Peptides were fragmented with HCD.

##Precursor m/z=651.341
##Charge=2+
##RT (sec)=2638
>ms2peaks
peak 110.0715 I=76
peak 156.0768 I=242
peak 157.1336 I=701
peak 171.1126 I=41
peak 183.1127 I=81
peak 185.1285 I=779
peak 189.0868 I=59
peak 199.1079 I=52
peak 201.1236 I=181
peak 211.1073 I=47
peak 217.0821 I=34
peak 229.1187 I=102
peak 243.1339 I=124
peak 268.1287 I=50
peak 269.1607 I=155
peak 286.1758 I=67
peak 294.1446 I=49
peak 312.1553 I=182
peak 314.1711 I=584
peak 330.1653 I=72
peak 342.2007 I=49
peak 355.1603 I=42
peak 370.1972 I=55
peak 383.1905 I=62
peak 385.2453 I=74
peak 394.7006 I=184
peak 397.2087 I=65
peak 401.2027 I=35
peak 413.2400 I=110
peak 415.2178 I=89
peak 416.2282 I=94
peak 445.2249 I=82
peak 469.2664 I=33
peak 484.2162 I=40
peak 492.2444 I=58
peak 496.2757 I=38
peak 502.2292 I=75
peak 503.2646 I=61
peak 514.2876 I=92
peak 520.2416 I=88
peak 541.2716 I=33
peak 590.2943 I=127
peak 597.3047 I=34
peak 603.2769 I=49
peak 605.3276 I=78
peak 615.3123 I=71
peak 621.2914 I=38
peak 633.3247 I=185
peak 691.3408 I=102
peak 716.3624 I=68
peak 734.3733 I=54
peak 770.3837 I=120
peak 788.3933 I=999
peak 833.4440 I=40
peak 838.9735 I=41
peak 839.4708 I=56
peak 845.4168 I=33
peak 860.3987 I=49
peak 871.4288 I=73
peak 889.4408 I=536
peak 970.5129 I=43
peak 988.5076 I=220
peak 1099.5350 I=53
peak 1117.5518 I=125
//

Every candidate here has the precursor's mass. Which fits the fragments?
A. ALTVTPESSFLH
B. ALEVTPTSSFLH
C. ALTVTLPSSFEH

B, peptide ALEVTPTSSFLH. Matched b and y ions stand at 9 for A, 16 for B and 5 for C.

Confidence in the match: very high
Matched peaks:
y7: 788.3933
b2: 185.1285
a2: 157.1336
b3: 314.1711
y8: 889.4408
y1: 156.0768
y9: 988.5076
internal-PTSSFL: 633.3247
y7++: 394.7006
internal-EVT-H2O: 312.1553
internal-VT: 201.1236
y2: 269.1607
y5: 590.2943
y10: 1117.5518
internal-LE: 243.1339
y7-H2O: 770.3837
b4: 413.2400
y6: 691.3408
internal-EV: 229.1187
y3: 416.2282
b5: 514.2876
internal-PTSSF: 520.2416
y8++: 445.2249
internal-VT-H2O: 183.1127
imm. H: 110.0715
a4: 385.2453
y8-H2O: 871.4288
internal-EVT: 330.1653
a3: 286.1758
y4: 503.2646
internal-TS: 189.0868
y10-H2O: 1099.5350
internal-TP: 199.1079
internal-LEV: 342.2007
internal-EV-H2O: 211.1073
internal-TP-CO: 171.1126
b5-H2O: 496.2757